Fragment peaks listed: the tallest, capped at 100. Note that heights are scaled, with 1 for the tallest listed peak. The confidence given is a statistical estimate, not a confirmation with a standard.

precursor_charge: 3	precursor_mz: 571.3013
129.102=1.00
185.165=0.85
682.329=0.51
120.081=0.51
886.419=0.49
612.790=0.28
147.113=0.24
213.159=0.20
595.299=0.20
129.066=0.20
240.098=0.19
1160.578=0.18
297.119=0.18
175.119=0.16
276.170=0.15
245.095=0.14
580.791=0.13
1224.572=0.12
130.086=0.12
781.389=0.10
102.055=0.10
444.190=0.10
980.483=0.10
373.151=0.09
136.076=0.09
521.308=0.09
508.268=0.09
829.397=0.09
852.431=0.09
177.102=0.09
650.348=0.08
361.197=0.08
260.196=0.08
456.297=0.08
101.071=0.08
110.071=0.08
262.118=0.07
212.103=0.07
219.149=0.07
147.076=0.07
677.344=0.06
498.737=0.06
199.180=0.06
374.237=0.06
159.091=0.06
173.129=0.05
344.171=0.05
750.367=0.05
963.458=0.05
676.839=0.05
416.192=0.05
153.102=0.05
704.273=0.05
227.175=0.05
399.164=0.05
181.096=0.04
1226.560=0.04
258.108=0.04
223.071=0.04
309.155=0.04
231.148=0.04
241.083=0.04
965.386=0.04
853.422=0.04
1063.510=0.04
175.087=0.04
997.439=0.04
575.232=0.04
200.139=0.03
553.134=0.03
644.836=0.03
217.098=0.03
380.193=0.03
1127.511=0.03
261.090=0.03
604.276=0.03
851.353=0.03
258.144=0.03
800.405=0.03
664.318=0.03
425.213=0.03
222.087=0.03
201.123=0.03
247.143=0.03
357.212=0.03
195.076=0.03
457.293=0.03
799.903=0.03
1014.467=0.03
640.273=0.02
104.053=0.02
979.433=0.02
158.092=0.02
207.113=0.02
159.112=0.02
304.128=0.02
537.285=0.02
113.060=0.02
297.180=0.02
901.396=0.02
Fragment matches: {"129.102": "y1-H2O+", "185.165": "a2+", "120.081": "F immonium", "612.790": "y10++", "147.113": "y1+", "213.159": "b2+", "1160.578": "y10-CH4SO+", "580.791": "y10-CH4SO++", "1224.572": "y10+", "130.086": "y1-NH3+", "781.389": "y6+", "102.055": "E immonium", "444.190": "internal PM(ox)QA", "980.483": "y8+", "373.151": "internal PM(ox)Q", "521.308": "y4+", "852.431": "y7+", "650.348": "y5+", "260.196": "y2+", "101.071": "Q immonium", "677.344": "y11++ M+1", "374.237": "y3+", "750.367": "y12++", "963.458": "y8-NH3+", "676.839": "y11++", "704.273": "internal PM(ox)QAME", "575.232": "internal PM(ox)QAM", "644.836": "y11-CH4SO++", "1127.511": "y9+", "604.276": "y10-NH3++", "800.405": "y13++ M+1", "357.212": "y3-NH3+", "799.903": "y13++", "104.053": "M immonium"}
Putative peptide: IVFKPM(ox)QAMEFNIK
Assignment confidence: 0.99
Modifications: oxidation on M6
Calculated mass: 1710.8837 Da
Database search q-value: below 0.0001
Measured neutral mass: 1710.882 Da
Order taken from the database: none

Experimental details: Sample origin: Drosophila melanogaster. Digestion: trypsin. The fragmentation method was HCD, and the measurements were made on Q Exactive.